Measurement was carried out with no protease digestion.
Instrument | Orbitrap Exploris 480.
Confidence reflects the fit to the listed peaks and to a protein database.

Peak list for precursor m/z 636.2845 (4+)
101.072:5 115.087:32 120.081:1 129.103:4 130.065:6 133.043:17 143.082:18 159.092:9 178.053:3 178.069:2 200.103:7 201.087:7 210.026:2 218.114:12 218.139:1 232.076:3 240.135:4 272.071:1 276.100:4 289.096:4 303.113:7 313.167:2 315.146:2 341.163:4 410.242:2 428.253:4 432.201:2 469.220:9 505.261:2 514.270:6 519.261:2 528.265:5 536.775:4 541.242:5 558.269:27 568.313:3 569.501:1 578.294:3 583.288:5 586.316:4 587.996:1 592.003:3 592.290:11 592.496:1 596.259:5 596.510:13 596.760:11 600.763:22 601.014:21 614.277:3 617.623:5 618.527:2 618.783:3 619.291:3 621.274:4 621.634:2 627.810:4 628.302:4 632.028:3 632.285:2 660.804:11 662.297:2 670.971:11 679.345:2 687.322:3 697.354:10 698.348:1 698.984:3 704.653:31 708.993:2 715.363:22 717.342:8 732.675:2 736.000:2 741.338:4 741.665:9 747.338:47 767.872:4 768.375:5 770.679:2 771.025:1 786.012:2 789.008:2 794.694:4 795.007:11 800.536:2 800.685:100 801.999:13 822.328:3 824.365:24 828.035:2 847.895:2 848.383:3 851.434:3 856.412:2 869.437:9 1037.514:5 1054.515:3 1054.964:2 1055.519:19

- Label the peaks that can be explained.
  {"y2 +PC[Carbamidomethyl]": 276.10, "y3 +R": 432.20, "y5 +TE": 662.30, "y6 +C[Carbamidomethyl]": 822.33, "y9++ +RWV": 632.29, "y10++ +G": 660.80, "y11++ +L": 717.34, "y12++ +T": 767.87, "y13++ +C[Carbamidomethyl]": 847.90, "y14+++ +R": 617.62, "y15+++ +C[Carbamidomethyl]": 670.97, "y16+++ +T": 704.65, "y17+++ +Q": 747.34, "y18+++ +C[Carbamidomethyl]": 800.69, "y18++++": 600.76, "y19+++ +A": 824.37, "y19++++": 618.53, "b2 +AA": 143.08, "b3 +C[Carbamidomethyl]": 303.11, "b13+++": 541.24, "a2": 115.09, "parent-NH3++++": 632.03, "internal AC[Carbamidomethyl]": 232.08, "internal C[Carbamidomethyl]Q": 289.10, "imm(Q)": 101.07, "imm(C(cam))": 133.04, "imm(W)": 159.09, "y18++++ iso1": 601.01, "y19++++ iso1": 618.78, "y12++ iso1": 768.38}

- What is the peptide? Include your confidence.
  AAC[Carbamidomethyl]QTC[Carbamidomethyl]RC[Carbamidomethyl]TLGRWVC[Carbamidomethyl]TERPC[Carbamidomethyl] 0.99